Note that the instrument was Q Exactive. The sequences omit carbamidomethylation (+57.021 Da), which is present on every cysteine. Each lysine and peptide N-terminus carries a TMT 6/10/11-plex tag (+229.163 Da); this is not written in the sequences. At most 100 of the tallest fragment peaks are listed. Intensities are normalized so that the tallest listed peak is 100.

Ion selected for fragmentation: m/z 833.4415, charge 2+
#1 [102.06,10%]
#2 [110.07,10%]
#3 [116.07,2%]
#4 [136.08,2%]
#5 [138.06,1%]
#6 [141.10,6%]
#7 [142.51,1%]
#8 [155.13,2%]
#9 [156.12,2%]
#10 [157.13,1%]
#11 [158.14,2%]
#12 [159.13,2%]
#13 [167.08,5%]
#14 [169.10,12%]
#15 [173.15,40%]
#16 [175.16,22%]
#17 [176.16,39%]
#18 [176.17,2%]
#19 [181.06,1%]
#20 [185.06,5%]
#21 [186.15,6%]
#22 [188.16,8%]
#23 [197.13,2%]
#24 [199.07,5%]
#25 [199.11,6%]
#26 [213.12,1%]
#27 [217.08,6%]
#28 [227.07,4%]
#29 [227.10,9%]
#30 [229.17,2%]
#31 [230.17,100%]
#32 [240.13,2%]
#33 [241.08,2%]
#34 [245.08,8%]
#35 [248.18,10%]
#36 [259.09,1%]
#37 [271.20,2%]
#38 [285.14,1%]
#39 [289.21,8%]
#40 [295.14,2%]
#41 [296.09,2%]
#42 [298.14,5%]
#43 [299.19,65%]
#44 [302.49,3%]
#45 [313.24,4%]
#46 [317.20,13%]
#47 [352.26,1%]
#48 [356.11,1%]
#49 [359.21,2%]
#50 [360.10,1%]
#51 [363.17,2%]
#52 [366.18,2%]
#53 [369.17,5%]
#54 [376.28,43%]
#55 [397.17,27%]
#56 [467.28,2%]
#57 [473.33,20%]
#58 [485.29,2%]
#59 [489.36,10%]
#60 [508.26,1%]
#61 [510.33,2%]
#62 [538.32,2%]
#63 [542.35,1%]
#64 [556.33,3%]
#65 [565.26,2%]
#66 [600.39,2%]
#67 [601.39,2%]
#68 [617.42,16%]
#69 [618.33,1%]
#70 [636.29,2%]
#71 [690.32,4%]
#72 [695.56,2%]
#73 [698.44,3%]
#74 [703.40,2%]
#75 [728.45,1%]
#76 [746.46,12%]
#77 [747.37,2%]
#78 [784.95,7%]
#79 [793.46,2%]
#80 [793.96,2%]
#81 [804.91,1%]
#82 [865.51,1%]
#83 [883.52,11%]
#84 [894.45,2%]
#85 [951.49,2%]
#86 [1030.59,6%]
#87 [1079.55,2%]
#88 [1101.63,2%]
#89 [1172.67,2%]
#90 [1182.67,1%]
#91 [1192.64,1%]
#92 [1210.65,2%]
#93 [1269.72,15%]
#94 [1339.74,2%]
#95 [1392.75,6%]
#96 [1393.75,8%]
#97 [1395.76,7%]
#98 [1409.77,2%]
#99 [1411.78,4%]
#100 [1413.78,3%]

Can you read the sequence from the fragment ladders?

The uncharged mass of the precursor at m/z 833.4415 (2+) is 1664.868 Da.

y ions in order from the C-terminus, measured from water plus a proton (19.018):
y1 376.28: +357.26 = K(+229.16)
y2 489.36: +113.08 = L/I
y3 617.42: +128.06 = Q
y4 746.46: +129.04 = E
y5 883.52: +137.06 = H
y6 1030.59: +147.07 = F
y7 1101.63: +71.04 = A
y8 1172.67: +71.04 = A
y9 1269.72: +97.05 = P
Step from the last y ion to MH+: 396.16 = S(+79.97) with the terminal +229.16

b series (read from the N-terminus; start 1.007, a proton):
b1 397.17: +396.16 = S(+79.97) with the terminal +229.16
b3 565.26: +168.09 = a gap, perhaps A + P
b4 636.29: +71.03 = A

The match is the peptide S(+79.97)PAAFHEQIK. Its calculated mass is 1664.869 Da. These steps cannot tell L from I.

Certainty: near certain
Interpreted peaks: {"y1 +K": 376.28, "y2 +I": 489.36, "y3 +Q": 617.42, "y4 +E": 746.46, "y5 +H": 883.52, "y6 +F": 1030.59, "y7 +A": 1101.63, "y8 +A": 1172.67, "y9 +P": 1269.72, "b1 +S(+79.97)": 397.17, "b3 +PA": 565.26, "b4 +A": 636.29, "y3-NH3": 600.39, "y4-H2O": 728.45, "y5-H2O": 865.51, "b3-H3PO4": 467.28, "b4-H3PO4": 538.32, "b7-H3PO4": 951.49, "b8-H3PO4": 1079.55, "b9-H3PO4": 1192.64, "a1": 369.17, "int PAA": 240.13, "int HEQI": 508.26, "immonium E": 102.06, "immonium H": 110.07, "intact tag": 230.17}